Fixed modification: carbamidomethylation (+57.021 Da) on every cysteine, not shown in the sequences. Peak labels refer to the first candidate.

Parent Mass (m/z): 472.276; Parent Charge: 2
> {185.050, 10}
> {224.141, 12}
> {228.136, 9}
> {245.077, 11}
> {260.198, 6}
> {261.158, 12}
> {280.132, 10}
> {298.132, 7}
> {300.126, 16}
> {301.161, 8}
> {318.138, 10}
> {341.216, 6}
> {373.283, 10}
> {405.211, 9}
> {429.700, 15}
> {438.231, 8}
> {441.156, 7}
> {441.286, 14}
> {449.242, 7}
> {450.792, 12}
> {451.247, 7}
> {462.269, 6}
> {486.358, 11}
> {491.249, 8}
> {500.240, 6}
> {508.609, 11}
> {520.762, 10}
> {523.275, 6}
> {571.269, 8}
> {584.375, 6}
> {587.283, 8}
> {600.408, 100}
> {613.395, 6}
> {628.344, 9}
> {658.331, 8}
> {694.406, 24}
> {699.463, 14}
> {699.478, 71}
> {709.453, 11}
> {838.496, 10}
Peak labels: y2 +LK 260.198, y3 +L 373.283, y4 +I 486.358, y5 +N 600.408, y6 +V 699.478, b2 +DE 245.077, b5 +VNI 571.269, b4-NH3 441.156, int. NI 228.136, int. NIL 341.216
Matches: {"DEVNILLK": "99%"}
Calculated monoisotopic mass: 942.5386 Da | Bond coverage: 5 of 7 | Order not shown by the fragments: D1-E2, L7-K8

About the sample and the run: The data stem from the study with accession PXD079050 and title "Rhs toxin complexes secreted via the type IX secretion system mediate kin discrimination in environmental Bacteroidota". Species: Chryseobacterium nematophagum. Conditions of this sample: material: culture supernatant (secreted proteins); genotype: wild type; time: overnight culture; extract: TCA precipitation. Digested with trypsin. The experiment used timsTOF HT as its mass spectrometer.